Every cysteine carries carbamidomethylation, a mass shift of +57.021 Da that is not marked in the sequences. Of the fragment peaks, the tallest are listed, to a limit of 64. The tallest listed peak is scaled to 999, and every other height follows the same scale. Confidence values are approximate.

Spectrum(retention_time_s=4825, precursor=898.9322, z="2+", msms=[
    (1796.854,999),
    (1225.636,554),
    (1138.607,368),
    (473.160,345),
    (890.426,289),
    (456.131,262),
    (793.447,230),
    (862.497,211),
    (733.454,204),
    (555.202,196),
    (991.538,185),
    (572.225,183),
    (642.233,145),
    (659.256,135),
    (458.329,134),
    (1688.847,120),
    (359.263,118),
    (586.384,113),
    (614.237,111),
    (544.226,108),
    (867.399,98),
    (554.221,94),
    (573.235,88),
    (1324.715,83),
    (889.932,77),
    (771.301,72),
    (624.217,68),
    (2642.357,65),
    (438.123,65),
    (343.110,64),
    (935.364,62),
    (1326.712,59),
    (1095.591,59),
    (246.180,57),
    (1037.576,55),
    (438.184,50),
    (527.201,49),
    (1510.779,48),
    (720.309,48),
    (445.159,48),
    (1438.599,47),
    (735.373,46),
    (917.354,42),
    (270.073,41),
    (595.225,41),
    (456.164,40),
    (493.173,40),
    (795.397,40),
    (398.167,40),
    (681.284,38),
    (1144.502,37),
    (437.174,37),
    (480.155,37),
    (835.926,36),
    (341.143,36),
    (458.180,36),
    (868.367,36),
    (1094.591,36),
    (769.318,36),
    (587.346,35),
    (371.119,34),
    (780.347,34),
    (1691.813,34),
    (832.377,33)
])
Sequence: NGDGEVSFEEFQVLVK (99%)
PTMs: none
Elemental formula: C80H121N19O28
Intensity explained: 69%
Backbone bonds with an ion: 11 of 15
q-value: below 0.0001
Organism: Bos taurus
Measured neutral mass: 1795.850 Da
Fragment assignments: 246.180 is y2 | 270.073 is b3-NH3 | 359.263 is y3 | 456.131 is b5-NH3 | 458.329 is y4 | 473.160 is b5 | 554.221 is b6-H2O | 555.202 is b6-NH3 | 572.225 is b6 | 586.384 is y5 | 642.233 is b7-NH3 | 659.256 is b7 | 733.454 is y6 | 862.497 is y7 | 889.932 is p-H2O(2+) | 890.426 is p-NH3(2+) | 917.354 is b9-H2O | 935.364 is b9 | 991.538 is y8 | 1138.607 is y9 | 1225.636 is y10 | 1324.715 is y11 | 1438.599 is b13 | 1510.779 is y13 | 1796.854 is p

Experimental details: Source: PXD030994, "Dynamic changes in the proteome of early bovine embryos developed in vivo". The material is from Bos taurus. Sample details: strain: Holstein (donor dams); material: pooled embryos; setting: developed in vivo; time: 8-12 cell stage. Cleaved with trypsin. MS instrument: timsTOF Pro.